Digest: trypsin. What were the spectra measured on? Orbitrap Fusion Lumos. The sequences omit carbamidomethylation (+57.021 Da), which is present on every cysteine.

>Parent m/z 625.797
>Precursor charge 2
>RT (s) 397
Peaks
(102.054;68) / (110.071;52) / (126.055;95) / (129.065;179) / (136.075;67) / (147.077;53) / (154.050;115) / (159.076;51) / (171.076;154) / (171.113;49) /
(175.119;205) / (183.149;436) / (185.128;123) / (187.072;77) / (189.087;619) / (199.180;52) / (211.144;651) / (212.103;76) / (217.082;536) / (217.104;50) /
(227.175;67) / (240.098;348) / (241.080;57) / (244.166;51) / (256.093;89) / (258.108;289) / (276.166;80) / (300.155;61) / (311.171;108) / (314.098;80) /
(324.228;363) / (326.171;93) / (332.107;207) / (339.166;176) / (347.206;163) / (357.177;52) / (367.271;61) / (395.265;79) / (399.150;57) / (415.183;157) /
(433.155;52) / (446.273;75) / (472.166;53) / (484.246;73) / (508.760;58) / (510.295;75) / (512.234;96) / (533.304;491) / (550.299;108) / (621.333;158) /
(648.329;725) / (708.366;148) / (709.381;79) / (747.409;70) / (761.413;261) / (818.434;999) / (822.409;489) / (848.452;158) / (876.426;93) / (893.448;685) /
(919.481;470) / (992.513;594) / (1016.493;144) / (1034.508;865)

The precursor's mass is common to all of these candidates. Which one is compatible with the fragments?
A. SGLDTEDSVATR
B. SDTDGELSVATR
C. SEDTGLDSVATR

Answer C: SEDTGLDSVATR.

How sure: 0.99
Assignments:
| m/z | ion |
|---|---|
| 175.119 | y1 |
| 276.166 | y2 |
| 347.206 | y3 |
| 446.273 | y4 |
| 533.304 | y5 |
| 648.329 | y6 |
| 761.413 | y7 |
| 818.434 | y8 |
| 919.481 | y9 |
| 1034.508 | y10 |
| 217.082 | b2 |
| 332.107 | b3 |
| 433.155 | b4 |
| 1016.493 | y10-H2O |
| 314.098 | b3-H2O |
| 472.166 | b5-H2O |
| 189.087 | a2 |
| 159.076 | int TG |
| 171.113 | int GL |
| 102.054 | immonium E |